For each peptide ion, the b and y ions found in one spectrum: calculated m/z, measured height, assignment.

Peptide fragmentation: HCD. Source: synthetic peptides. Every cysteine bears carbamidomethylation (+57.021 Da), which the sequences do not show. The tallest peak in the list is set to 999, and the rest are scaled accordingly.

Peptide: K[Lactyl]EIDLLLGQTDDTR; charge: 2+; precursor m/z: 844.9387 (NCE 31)
175.119 436 y1
276.167 666 y2
330.166 887 b2
391.194 129 y3
443.250 412 b3
449.268 37 b7 2+
506.221 45 y4
558.277 313 b4
607.268 152 y5
671.361 301 b5
735.327 89 y6
757.883 8 b13 2+
784.445 97 b6
792.348 999 y7
897.529 24 b7
905.432 652 y8
1018.516 557 y9
1131.600 230 y10
1246.627 280 y11
1359.711 186 y12
1488.754 18 y13

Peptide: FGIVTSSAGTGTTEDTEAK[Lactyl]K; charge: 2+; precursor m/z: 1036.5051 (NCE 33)
147.113 111 y1
205.097 296 b2
318.181 999 b3
347.229 374 y2
417.250 91 b4
418.266 385 y3
518.297 41 b5
547.309 186 y4
648.356 523 y5
763.383 225 y6
892.426 155 y7
1094.521 135 y9
1151.543 453 y10
1252.590 192 y11
1309.612 724 y12
1309.627 724 b14
1380.649 308 y13
1467.681 271 y14
1554.713 282 y15
1655.761 330 y16
1754.829 64 y17

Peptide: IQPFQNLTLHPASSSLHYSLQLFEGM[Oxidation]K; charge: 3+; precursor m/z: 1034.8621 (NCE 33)
147.113 204 y1
242.150 999 b2
294.148 113 y2
351.170 369 y3
480.212 204 y4
627.281 110 y5
740.365 195 y6
741.376 110 y12 2+
868.423 141 y7
955.969 291 y17 2+
1024.499 145 y18 2+
1061.539 174 b19 2+
1068.539 375 y9
1118.081 109 b20 2+
1131.565 155 y20 2+
1231.603 267 y10
1382.692 132 y24 2+
1431.218 252 y25 2+
1910.932 160 y17

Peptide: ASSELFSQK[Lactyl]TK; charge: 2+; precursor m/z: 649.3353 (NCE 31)
147.113 416 y1
159.076 221 b2
248.160 213 y2
375.151 217 b4
448.277 293 y3
462.263 47 y7 2+
488.235 77 b5
525.759 60 b9 2+
570.301 94 y9 2+
576.335 152 y4
663.367 873 y5
810.436 999 y6
923.520 475 y7
1052.562 84 y8
1139.594 132 y9
1151.558 17 b10

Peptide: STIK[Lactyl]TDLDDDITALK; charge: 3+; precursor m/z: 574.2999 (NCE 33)
147.113 999 y1
189.087 27 b2
260.197 213 y2
302.171 38 b3
432.282 79 y4
545.366 65 y5
588.767 593 b10 2+
645.309 377 b11 2+
731.351 384 b13 2+
775.420 45 y7
787.893 57 b14 2+
1176.527 105 b10

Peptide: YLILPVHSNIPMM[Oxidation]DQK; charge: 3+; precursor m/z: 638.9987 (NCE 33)
147.113 246 y1
275.171 239 y2
277.155 999 b2
383.167 57 y6 2+
390.198 76 y3
390.239 173 b3
537.234 73 y4
608.776 302 y10 2+
706.837 424 y12 2+
763.379 158 y13 2+
765.327 694 y6
819.921 49 y14 2+
876.463 363 y15 2+
878.411 65 y7
992.454 76 y8
1079.486 233 y9
1216.545 133 y10
1315.613 56 y11
1412.666 70 y12

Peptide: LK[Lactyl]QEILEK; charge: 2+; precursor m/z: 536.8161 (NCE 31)
147.113 588 y1
251.665 8 y4 2+
276.155 341 y2
314.207 613 b2
342.700 15 b5 2+
380.216 94 y6 2+
389.239 337 y3
442.266 112 b3
463.763 12 b7 2+
480.274 436 y7 2+
502.324 273 y4
571.309 232 b4
631.366 228 y5
684.393 105 b5
759.425 999 y6
797.477 62 b6
926.519 2 b7
959.541 388 y7